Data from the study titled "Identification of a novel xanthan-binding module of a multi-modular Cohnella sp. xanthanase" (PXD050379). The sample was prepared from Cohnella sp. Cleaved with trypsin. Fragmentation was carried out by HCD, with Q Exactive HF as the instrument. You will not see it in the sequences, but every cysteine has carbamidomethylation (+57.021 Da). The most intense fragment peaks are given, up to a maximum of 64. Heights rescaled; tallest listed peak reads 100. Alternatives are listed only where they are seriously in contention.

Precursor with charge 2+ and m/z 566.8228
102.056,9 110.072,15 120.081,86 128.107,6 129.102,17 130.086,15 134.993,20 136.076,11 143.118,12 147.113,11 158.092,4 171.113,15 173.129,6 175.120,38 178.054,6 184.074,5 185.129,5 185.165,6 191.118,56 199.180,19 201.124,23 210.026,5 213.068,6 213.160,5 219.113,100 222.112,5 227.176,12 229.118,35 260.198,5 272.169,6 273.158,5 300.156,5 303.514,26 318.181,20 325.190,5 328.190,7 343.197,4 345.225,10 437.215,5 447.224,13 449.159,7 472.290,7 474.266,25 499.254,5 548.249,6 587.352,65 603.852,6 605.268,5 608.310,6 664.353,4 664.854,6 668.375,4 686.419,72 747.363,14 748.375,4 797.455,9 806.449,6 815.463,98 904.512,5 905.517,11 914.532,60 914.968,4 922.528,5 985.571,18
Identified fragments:
- 175.120: y1 +R
- 345.225: y3 +AV
- 474.266: y4 +E
- 587.352: y5 +I
- 686.419: y6 +V
- 815.463: y7 +E
- 914.532: y8 +V
- 985.571: y9 +A
- 219.113: b2 +FA
- 318.181: b3 +V
- 447.224: b4 +E
- 158.092: y1-17
- 797.455: y7-18
- 191.118: a2
- 143.118: internal AV-28
- 171.113: internal AV
- 185.165: internal VI-28
- 201.124: internal VE-28
- 213.160: internal VI
- 229.118: internal VE
- 300.156: internal AVE
- 102.056: imm. E
- 120.081: imm. F
Putative peptide: FAVEVIEAVR 99%
PTMs: none
Formula: C52H85N13O15
Theoretical neutral mass: 1131.6288 Da
Error: +2.0 ppm
Bond coverage: 8 of 9
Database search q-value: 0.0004
Observed mass: 1131.631 Da